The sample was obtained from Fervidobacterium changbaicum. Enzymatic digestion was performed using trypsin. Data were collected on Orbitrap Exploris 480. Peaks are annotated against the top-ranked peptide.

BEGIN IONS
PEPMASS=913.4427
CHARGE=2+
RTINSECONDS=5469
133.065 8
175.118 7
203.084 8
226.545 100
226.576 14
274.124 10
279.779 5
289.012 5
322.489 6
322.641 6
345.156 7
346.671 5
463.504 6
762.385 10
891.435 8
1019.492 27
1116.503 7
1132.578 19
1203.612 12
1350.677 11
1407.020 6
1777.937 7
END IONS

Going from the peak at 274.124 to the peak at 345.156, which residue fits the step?
The two peaks differ by 71.032; this matches alanine (A), residue mass 71.037.

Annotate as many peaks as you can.
y1 = 175.118, b2 = 203.084, b3 = 274.124, b4 = 345.156, y7 = 762.385, y8 = 891.435, y10 = 1019.492, y11 = 1132.578, y12 = 1203.612, y13 = 1350.677

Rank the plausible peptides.
#1 AMAAMFALGAEGIQMGTR (confidence 99%)

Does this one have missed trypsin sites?
No site was missed.